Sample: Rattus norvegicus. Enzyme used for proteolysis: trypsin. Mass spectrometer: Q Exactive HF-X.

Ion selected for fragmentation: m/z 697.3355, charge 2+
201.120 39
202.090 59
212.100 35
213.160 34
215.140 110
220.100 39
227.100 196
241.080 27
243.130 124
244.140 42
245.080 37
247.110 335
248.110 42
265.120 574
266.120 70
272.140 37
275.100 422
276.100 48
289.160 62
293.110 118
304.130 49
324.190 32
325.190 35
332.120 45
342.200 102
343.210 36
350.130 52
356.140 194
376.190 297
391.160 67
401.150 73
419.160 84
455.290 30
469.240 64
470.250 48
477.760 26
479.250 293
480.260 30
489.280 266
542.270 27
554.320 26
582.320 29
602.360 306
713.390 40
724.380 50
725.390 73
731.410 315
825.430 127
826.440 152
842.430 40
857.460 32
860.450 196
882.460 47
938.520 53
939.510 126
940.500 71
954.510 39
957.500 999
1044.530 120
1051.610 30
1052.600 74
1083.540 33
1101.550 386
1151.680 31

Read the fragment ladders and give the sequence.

The precursor m/z of 697.3355 at charge 2+ translates to a neutral mass of 1392.656 Da.

Starting from water plus a proton (19.018), the y series reads from the C-terminus:
y2 289.160: +270.142 = a gap that could be N + R
y3 376.190: +87.030 = S
y4 489.280: +113.090 = L/I
y5 602.360: +113.080 = L/I
y6 731.410: +129.050 = E
y7 860.450: +129.040 = E
y8 957.500: +97.050 = P
y9 1044.530: +87.030 = S
y10 1101.550: +57.020 = G
MH+ minus the last y ion: 292.11 = a gap that could be E + Y

Starting from a proton (1.007), the b series reads from the N-terminus:
b2 293.110: +292.103 = a gap that could be E + Y
b3 350.130: +57.020 = G

Together the steps give <gap 292.103>GSPEELLS<gap 270.142>, with each open stretch written as its mass. Each L may be isoleucine.

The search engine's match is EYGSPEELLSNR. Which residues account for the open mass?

The gap of 292.103 is EY, calculated 292.106.
The gap of 270.142 is NR, calculated 270.144.
Total: 1392.652 Da calculated, 1392.656 Da from the precursor.

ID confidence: 0.99
Peaks accounted for:
m/z 227.100: internal PE
m/z 265.120: a2
m/z 272.140: y2-NH3
m/z 275.100: b2-H2O
m/z 289.160: y2
m/z 293.110: b2
m/z 332.120: b3-H2O
m/z 350.130: b3
m/z 376.190: y3
m/z 419.160: b4-H2O
m/z 470.250: y8-H2O++
m/z 479.250: y8++
m/z 489.280: y4
m/z 542.270: y10-H2O++
m/z 602.360: y5
m/z 713.390: y6-H2O
m/z 731.410: y6
m/z 842.430: y7-H2O
m/z 860.450: y7
m/z 957.500: y8
m/z 1044.530: y9
m/z 1083.540: y10-H2O
m/z 1101.550: y10